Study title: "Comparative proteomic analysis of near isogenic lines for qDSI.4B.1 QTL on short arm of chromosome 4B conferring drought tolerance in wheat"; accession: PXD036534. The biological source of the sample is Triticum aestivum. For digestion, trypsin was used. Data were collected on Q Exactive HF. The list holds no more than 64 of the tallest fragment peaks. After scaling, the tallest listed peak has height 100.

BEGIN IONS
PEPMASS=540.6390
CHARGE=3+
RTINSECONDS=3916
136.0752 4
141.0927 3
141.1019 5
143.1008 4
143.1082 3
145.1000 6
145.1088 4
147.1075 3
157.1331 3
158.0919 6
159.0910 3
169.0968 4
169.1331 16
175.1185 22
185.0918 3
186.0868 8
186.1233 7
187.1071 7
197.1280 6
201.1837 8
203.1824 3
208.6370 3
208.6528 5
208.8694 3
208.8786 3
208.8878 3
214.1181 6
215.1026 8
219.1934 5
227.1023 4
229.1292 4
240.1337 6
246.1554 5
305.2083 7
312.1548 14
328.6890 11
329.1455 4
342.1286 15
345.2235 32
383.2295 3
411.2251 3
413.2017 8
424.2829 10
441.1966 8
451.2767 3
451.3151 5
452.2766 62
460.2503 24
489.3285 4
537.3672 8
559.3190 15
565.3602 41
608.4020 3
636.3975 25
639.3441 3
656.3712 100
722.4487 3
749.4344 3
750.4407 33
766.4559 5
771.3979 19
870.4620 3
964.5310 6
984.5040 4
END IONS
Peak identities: y1 +R at 175.1185, y2 +A at 246.1554, y3 +V at 345.2235, y4 +D at 460.2503, y5 +V at 559.3190, y6 +P at 656.3712, y6²⁺ at 328.6890, y7 +D at 771.3979, y8 +V at 870.4620, y9 +N at 984.5040, b1 +(+304.21)-F at 452.2766, b2 +L at 565.3602, b3 +A at 636.3975, b4 +N at 750.4407, b6 +VD at 964.5310, y1-NH3 at 158.0919, y2-NH3 at 229.1292, y6-NH3 at 639.3441, a1 at 424.2829, a2 at 537.3672, a3 at 608.4020, a4 at 722.4487, internal PV-CO at 169.1331, internal AN at 186.0868, internal NV-CO at 186.1233, internal VD-CO at 187.1071, internal PV at 197.1280, internal NV at 214.1181, internal VD at 215.1026, internal VDP at 312.1548, internal NVD at 329.1455, internal VDPV at 411.2251
Best match: (+304.21)-FLANVDPVDVAR [99%]
Modifications: an iTRAQ 8-plex tag on the N-terminus | Theoretical neutral mass: 1618.8986 Da | Explained intensity: 78% | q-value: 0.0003 | Measured neutral mass: 1618.895 Da | Stretches of unproven order: none